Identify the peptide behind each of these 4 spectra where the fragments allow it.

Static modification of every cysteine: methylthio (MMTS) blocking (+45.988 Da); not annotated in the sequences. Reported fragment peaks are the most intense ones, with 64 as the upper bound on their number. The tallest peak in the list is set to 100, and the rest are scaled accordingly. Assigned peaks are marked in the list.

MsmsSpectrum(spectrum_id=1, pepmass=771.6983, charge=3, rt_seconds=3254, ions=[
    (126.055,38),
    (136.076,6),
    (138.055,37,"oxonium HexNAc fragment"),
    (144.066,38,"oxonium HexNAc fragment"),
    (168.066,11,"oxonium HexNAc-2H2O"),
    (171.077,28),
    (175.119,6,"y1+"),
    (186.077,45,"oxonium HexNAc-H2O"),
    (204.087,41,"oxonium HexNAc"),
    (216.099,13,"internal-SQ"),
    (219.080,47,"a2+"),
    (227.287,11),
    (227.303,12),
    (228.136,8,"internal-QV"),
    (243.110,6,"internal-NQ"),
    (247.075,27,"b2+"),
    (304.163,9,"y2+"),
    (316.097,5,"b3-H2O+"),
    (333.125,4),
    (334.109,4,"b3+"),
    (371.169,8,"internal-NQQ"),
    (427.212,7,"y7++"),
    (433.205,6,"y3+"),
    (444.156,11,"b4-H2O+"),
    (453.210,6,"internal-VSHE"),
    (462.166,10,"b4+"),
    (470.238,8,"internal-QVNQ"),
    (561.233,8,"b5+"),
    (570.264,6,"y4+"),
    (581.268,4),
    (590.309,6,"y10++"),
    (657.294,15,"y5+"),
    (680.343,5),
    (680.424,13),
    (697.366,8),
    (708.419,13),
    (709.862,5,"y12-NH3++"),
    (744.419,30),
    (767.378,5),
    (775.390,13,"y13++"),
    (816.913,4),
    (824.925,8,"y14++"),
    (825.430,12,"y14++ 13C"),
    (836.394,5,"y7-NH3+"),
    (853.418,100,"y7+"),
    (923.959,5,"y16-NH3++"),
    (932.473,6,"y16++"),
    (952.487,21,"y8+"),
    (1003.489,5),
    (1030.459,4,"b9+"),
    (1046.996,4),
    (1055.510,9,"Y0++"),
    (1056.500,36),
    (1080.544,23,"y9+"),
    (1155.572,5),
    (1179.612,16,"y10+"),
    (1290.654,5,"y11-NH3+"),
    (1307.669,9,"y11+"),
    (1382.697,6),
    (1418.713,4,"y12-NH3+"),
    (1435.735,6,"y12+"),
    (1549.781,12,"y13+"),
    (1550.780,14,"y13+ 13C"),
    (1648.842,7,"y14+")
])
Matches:
  DMSQVNQQVQVPVSHEER + O-linked sugar of composition HexNAc1 (+203.079 Da) (site open), good

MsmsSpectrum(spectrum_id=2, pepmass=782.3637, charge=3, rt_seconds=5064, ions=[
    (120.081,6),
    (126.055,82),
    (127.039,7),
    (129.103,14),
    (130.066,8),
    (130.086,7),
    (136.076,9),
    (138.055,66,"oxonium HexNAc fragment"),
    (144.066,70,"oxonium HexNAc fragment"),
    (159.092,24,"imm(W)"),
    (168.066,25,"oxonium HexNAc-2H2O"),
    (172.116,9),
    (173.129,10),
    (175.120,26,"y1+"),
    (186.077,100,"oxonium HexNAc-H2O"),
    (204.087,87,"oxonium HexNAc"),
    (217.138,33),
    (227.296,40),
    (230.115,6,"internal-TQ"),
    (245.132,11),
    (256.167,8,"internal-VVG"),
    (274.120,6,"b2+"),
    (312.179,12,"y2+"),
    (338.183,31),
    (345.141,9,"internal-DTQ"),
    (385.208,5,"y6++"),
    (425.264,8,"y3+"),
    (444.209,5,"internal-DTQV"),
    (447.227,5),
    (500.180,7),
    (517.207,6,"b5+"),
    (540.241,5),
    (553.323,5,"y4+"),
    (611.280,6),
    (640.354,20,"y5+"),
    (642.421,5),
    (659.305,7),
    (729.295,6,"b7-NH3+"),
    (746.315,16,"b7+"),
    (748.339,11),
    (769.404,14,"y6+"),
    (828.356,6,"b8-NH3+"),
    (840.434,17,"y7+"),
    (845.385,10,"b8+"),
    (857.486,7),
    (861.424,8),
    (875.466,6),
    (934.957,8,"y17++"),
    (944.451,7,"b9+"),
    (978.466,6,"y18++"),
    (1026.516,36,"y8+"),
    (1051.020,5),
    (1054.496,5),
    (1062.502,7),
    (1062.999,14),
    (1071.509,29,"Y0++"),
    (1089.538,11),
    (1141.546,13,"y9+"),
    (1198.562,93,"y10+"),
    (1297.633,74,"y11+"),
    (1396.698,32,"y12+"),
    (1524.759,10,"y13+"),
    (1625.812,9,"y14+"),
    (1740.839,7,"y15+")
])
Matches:
  WSGADTQVVGDWAESQLHR + O-linked sugar of composition HexNAc1 (+203.079 Da) (site open), good

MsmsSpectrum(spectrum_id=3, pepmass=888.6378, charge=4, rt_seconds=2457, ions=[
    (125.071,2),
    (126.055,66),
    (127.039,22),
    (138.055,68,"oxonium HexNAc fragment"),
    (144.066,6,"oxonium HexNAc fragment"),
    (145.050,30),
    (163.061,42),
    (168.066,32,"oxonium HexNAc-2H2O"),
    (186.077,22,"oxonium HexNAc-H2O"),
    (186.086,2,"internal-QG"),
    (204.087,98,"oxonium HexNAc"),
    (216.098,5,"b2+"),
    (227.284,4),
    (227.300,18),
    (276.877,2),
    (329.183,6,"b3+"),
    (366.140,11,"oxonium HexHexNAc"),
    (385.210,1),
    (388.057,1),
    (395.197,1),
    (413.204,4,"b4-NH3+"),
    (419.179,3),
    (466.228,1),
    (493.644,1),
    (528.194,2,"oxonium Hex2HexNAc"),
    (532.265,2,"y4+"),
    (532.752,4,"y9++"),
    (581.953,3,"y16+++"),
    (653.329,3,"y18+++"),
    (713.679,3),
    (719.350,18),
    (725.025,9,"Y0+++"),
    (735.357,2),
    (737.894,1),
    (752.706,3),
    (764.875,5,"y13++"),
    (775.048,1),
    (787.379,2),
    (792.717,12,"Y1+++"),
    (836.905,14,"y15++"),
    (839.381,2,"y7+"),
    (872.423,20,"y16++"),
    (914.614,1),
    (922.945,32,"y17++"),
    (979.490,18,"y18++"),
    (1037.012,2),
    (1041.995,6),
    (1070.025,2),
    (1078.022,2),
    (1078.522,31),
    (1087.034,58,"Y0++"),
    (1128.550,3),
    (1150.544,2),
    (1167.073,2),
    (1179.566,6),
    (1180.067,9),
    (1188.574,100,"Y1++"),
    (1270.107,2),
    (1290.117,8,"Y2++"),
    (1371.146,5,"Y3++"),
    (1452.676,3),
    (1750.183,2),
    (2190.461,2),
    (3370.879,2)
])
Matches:
  TN[Glycan:HexNAc2Hex6]LTASGPRPNPQGSYHYGR, good

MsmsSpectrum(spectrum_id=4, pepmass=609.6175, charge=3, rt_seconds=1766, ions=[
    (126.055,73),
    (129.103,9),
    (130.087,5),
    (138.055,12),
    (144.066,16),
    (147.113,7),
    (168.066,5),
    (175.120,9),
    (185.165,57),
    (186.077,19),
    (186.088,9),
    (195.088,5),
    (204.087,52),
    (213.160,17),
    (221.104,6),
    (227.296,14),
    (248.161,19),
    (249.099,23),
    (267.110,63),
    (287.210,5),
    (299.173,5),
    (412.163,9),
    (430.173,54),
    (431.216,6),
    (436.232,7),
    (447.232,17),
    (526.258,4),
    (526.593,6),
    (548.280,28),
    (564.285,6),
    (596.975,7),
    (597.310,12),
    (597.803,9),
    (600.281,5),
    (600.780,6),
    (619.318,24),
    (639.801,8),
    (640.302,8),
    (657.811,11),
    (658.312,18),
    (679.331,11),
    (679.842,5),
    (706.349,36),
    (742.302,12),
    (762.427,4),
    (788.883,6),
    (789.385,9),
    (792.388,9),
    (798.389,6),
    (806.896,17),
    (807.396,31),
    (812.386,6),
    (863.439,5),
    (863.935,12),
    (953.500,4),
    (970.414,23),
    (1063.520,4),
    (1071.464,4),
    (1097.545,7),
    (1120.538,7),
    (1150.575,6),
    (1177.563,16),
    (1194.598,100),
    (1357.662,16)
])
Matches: unknown

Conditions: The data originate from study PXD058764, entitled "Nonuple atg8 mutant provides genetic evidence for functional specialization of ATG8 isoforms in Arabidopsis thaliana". The sample was prepared from Arabidopsis thaliana. The sample: strain: Col-0; material: seedlings, 7-day-old; extract: streptavidin pull-down of biotinylated proteins, on-bead trypsin digest. The peptides result from digestion with trypsin. Precursors were fragmented using HCD; instrument: Orbitrap Exploris 480.